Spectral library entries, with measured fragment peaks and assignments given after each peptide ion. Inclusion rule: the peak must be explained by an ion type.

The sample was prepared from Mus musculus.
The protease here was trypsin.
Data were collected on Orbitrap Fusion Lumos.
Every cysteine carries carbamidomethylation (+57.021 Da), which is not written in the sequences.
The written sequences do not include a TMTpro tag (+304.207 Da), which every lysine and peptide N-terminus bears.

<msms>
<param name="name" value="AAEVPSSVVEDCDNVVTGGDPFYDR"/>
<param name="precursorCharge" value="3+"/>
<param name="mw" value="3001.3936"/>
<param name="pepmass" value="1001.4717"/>
<productMz>120.0810 158.0936 175.1197 185.0926 217.1350 229.1197 245.1302 276.0663 290.1486 305.2154 329.1467 344.1489 376.2549 390.1109 436.1847 447.2907 453.2110 505.1383 548.3439 576.3326 600.2806 647.4060 675.4019 680.3085 697.3321 859.4843 869.3855 926.4020 928.5124 946.5151 1027.4619 1045.5892 1126.5265 1144.6569 1273.7013 1339.6315</productMz>
<I>24 21 221 27 41 29 47 63 40 41 25 29 78 50 29 71 47 27 24 544 20 87 999 64 894 48 27 93 92 70 93 77 144 66 32 21</I>
<assignment>"imm(F)" "y1-NH3+" "y1+" "internal PS" "internal PF-CO" "internal EV" "internal PF" "internal DC" "y2+" "whole tag" "internal DNV" "internal VED" "b1+" "internal CDN" "y3-NH3+" "b2+" "y3+" "internal DCDN" "a3+" "b3+" "y4+" "a4+" "b4+" "y5-NH3+" "y5+" "b6+" "y7+" "y8+" "b7-H2O+" "b7+" "y9+" "b8+" "y10+" "b9+" "b10+" "y12+"</assignment>
</msms>
Conf.: 0.99

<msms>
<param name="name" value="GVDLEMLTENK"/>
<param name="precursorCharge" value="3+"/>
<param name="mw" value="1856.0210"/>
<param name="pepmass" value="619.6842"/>
<productMz>102.0557 104.0531 305.2166 362.2354 451.3208 461.3063 565.3648 576.3351 676.4045 677.3898 689.4214 694.4172 795.4603 818.4605 949.4979</productMz>
<I>149 384 179 106 316 104 389 718 73 73 314 134 125 999 254</I>
<assignment>"imm(E)" "imm(M)" "whole tag" "b1+" "y1+" "b2+" "y2+" "b3+" "y3-H2O+" "y3-NH3+" "b4+" "y3+" "y4+" "b5+" "b6+"</assignment>
</msms>
Conf.: 0.99